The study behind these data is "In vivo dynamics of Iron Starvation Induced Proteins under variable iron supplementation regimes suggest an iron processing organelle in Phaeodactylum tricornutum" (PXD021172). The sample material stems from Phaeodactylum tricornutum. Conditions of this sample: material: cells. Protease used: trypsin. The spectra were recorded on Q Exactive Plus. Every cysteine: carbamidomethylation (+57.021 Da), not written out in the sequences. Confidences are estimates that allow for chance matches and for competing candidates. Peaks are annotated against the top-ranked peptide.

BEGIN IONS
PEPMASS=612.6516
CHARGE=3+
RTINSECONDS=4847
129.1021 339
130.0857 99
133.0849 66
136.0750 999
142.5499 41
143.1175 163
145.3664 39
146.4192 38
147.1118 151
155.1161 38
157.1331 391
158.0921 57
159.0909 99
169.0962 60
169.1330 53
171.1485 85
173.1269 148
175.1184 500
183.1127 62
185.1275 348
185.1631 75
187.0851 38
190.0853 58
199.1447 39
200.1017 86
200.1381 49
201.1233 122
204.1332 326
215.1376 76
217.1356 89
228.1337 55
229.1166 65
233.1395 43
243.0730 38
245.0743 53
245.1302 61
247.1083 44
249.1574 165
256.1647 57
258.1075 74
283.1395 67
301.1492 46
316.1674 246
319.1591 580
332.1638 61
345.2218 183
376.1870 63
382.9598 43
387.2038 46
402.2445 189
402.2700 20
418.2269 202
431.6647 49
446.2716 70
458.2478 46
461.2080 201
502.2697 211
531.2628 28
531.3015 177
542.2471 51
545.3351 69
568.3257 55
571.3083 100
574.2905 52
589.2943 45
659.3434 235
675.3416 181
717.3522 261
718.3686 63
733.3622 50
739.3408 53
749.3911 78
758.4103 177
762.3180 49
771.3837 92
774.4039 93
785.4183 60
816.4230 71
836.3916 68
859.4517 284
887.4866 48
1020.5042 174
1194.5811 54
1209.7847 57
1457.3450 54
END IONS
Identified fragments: 147.11: y1 +K; 204.13: y2 +G; 319.16: y3 +D; 418.23: y4 +V; 859.45: y8; 1194.58: y11 +GFM; 185.13: b2 +LA; 316.17: b3 +M; 129.10: y1-H2O; 130.09: y1-NH3; 301.15: y3-H2O; 771.38: y7-NH3; 157.13: a2; 200.10: int(AAG); 256.16: int(LAA); 387.20: int(AMLA)
Best candidate: LAMLAAAGFMAQELVDGK [0.90]
Modifications: none | Explained intensity: 32% | Bonds covered: 8 of 17 | From protein: Protein fucoxanthin chlorophyll a/c protein (Lhcx3, B7FVF9) | Position in protein: 186-203 | Measured neutral mass: 1834.933 Da